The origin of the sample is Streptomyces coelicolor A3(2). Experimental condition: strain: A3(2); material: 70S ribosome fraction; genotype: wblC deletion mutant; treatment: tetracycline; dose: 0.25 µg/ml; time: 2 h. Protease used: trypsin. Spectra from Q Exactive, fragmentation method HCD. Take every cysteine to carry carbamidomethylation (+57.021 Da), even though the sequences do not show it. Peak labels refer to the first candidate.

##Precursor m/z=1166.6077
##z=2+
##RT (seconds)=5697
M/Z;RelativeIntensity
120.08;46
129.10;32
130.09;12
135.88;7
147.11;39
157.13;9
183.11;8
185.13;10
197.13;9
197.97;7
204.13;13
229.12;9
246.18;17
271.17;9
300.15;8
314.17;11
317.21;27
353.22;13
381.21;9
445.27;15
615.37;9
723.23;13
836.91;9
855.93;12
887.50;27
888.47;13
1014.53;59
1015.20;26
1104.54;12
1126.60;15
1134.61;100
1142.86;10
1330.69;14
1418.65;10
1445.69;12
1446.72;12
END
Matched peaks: y(1)-H2O (129.10) | y(1)-NH3 (130.09) | y(1) (147.11) | y(2) (246.18) | internal-LDA (300.15) | y(3) (317.21) | y(5) (445.27) | y(7) (615.37) | y(10) (887.50) | b(9) (1104.54) | precursor-CH4SO^2 (1134.61) | b(11) (1330.69) | b(12) (1445.69)
Shortlist:
1. TM(ox)TERLLNELLDASNGLGAAVK [fairly confident]
Calculated mass: 2331.2104 Da
Mass error: -4.1 ppm
Matched intensity: 49%
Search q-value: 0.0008
Protein: Small ribosomal subunit protein uS7 (rspG, Q9L0K4)
Location: 115-136
Taxon: Streptomyces coelicolor
Neutral mass: 2331.201 Da
Order not shown by the fragments: T1-E9, A13-N15, G16-L17, G18-A19